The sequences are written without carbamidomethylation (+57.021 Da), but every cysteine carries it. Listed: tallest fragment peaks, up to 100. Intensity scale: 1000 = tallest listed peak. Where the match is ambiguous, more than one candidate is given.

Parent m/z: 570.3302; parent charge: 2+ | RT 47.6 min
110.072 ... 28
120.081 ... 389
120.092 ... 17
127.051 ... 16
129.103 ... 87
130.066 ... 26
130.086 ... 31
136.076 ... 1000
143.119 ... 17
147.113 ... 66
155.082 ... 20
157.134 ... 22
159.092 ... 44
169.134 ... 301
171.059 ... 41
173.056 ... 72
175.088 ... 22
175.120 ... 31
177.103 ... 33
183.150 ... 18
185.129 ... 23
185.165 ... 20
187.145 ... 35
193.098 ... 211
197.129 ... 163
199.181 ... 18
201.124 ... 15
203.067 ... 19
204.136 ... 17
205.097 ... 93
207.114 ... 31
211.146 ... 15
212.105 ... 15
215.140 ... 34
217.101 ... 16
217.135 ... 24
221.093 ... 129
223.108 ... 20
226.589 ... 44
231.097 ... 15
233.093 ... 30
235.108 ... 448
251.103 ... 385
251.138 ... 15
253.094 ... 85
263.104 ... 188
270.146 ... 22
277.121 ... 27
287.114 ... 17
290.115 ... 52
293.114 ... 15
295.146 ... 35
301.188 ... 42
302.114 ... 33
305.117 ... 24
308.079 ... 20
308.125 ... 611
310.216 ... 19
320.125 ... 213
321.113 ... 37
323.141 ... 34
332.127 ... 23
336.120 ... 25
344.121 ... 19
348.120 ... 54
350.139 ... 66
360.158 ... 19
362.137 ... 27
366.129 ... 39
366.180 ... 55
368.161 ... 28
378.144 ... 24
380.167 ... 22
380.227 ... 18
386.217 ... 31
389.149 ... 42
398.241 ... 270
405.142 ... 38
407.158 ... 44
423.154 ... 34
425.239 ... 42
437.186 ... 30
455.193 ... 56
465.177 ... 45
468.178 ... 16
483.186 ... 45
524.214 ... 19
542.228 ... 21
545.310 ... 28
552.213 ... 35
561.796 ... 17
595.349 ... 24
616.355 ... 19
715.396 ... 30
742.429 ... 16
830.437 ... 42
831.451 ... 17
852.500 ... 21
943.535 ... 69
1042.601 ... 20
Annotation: y_1 +K = 147.113, y_2 +G = 204.136, y_3 +P = 301.188, y_4 +P = 398.241, y_5 +F = 545.310, y_6 +A = 616.355, y_8 +DV = 830.437, y_9 +L = 943.535, y_10 +V = 1042.601, b_2 +PV = 197.129, b_3 +L = 310.216, b_4 +D = 425.239, b_6 +VA = 595.349, y_1-H2O = 129.103, y_1-NH3 = 130.086, a_2 = 169.134, immonium F = 120.081
Call: PVLDVAFPPGK [0.99]
Modified residues: none | Mass error: +6.3 ppm | Intensity explained: 23% | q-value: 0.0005 | Organism: Arabidopsis thaliana | Observed mass: 1138.646 Da | Residues whose order the peaks leave open: none

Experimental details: Source organism: Arabidopsis thaliana. Experimental condition: strain: Col-0; genotype: wild type; treatment: 15N metabolic labelling. The digest was prepared with trypsin. Precursors were fragmented using HCD; instrument: Orbitrap Exploris 240.